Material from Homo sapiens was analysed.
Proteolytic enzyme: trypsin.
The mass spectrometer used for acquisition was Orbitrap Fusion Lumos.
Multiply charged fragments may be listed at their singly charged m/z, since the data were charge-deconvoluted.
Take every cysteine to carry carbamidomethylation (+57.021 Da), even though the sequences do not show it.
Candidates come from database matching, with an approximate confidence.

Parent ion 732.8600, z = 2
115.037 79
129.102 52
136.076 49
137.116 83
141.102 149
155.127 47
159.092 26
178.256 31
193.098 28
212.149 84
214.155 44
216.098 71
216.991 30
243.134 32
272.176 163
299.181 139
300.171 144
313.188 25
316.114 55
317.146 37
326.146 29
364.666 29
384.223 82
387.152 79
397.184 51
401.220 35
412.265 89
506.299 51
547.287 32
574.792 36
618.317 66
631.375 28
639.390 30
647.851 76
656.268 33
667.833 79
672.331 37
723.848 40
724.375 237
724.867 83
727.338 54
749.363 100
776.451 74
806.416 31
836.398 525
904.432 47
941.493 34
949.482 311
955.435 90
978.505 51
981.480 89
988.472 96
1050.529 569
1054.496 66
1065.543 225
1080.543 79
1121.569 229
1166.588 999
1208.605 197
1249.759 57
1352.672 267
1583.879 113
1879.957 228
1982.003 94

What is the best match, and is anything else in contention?
AGAGSATLSMAYAGAR(+10.01)
Confidence in the match: 0.99

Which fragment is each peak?
* 1050.529 = y10
* 836.398 = y8
* 949.482 = y9
* 1121.569 = y11
* 1208.605 = y12
* 749.363 = y7
* 384.223 = y4
* 216.098 = AGS internal
* 397.184 = b6-H2O
* 136.076 = Imm-Y
* 317.146 = GSAT internal
* 547.287 = y5
* 326.146 = b5-H2O
* 313.188 = y3

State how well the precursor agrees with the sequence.
With a calculated m/z of 732.8606, the error comes to -0.8 ppm.

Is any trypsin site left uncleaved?
None were missed.

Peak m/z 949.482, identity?
Peak at m/z 949.482, assigned y9: the last 9 residues (LSMAYAGAR), charge 1+.